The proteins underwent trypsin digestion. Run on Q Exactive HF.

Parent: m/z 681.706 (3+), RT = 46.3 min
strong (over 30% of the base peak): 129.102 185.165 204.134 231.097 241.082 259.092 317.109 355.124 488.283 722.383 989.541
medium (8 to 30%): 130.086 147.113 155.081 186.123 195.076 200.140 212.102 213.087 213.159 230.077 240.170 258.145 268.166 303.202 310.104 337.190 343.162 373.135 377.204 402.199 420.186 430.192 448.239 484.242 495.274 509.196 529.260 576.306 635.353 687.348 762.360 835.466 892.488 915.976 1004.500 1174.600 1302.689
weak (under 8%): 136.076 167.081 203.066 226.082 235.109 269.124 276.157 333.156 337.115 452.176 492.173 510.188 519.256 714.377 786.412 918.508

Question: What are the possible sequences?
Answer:
- VISDNLVKGINKGEQATEK (confidence 99%)

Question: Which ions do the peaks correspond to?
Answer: 129.102 -> y1-H2O; 130.086 -> y1-NH3; 147.113 -> y1; 185.165 -> a2; 213.159 -> b2; 258.145 -> y2-H2O; 276.157 -> y2; 317.109 -> int. SDN; 343.162 -> int. DNL; 377.204 -> y3; 430.192 -> int. ISDN; 448.239 -> y4; 529.260 -> b5; 576.306 -> y5; 762.360 -> y7; 915.976 -> y17(2+); 1004.500 -> y9; 1174.600 -> y11; 1302.689 -> y12
Probably mixed in: EENPGISFGQVGK (2+), giving 204.134 -> y2; 259.092 -> b2; 303.202 -> y3; 373.135 -> b3; 488.283 -> y5; 635.353 -> y6; 722.383 -> y7; 835.466 -> y8; 892.488 -> y9; 989.541 -> y10